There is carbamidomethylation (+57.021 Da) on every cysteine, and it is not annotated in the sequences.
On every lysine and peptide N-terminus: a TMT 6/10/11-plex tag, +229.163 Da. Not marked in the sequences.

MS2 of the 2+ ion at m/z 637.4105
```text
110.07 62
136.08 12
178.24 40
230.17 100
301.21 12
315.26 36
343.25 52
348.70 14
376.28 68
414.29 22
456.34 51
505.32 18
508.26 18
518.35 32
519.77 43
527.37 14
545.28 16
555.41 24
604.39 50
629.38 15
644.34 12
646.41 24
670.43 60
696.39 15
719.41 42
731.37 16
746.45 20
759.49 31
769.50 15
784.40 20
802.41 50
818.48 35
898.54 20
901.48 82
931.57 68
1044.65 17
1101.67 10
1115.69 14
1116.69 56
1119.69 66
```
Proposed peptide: ILVDVEK, 0.99
PTMs: only the fixed ones
Molecular formula: C53[13C]8H106N10[15N]2O16
Calculated monoisotopic mass: 1272.8059 Da
Intensity explained: 47%
Bond coverage: 6 of 6
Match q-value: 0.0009
Protein's organism: Felis catus
Measured neutral mass: 1272.806 Da
Order taken from the database: none
Peak labels:
- 230.17: whole tag
- 315.26: a_1+
- 343.25: b_1+
- 376.28: y_1+
- 456.34: b_2+
- 505.32: y_2+
- 555.41: b_3+
- 604.39: y_3+
- 670.43: b_4+
- 719.41: y_4+
- 769.50: b_5+
- 818.48: y_5+
- 898.54: b_6+
- 931.57: y_6+

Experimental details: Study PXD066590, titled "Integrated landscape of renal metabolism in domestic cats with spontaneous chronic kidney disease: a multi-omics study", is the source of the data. The biological source of the sample is Felis catus. Experimental condition: material: kidney medulla. For digestion, trypsin was used. Run on Orbitrap Fusion Lumos.